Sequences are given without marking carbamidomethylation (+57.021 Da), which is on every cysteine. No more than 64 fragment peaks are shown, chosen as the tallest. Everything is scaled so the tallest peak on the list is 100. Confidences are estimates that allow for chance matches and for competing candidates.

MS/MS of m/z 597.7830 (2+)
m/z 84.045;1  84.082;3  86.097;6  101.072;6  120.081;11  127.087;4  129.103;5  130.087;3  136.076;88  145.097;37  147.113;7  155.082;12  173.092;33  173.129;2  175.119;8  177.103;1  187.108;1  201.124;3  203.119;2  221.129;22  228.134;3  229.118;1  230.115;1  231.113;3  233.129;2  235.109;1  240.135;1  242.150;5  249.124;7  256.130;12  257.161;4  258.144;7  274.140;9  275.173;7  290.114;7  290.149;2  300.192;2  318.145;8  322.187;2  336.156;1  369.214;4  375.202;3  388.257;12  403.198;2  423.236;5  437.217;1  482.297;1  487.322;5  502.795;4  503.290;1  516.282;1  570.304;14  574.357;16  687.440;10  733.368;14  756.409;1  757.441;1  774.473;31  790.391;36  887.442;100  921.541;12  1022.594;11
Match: GSYPGYFTFR - 99%
Modifications: none; Chemical formula: C58H75N13O15; Calculated mass: 1193.5506 Da; Mass error: +0.7 ppm; Explained intensity: 54%; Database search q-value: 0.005; Protein match: Biotin carboxylase (SMACR_09567, A0A8S8ZG96); Residues: 1288-1297; Organism: Sordaria macrospora; Measured neutral mass: 1193.551 Da; Residues the ladder does not order: G1-Y3
Fragment ions: y1 at 175.119; y2 at 322.187; y3 at 423.236; y4 at 570.304; y5 at 733.368; y6 at 790.391; y7 at 887.442; b3-H2O at 290.114; int. PG-CO at 127.087; int. PG at 155.082; int. FT-CO at 221.129; int. FT-H2O at 231.113; int. FT at 249.124; int. YPG at 318.145; imm(F) at 120.081; imm(Y) at 136.076

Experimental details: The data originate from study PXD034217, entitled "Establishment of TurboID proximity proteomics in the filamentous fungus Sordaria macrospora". The biological material was derived from Sordaria macrospora. Sample conditions: material: mycelium; medium: Sordaria Westergaard's medium with 50 nM biotin and 40 mg/L arginine; time: 4 days growth; treatment: biotin boost 10 µM, 30 min; extract: biotin affinity purification (Strep-Tactin). The digestion used trypsin. MS instrument: Q Exactive HF. Fragment peaks have been charge-reduced to 1+ wherever their charge could be determined.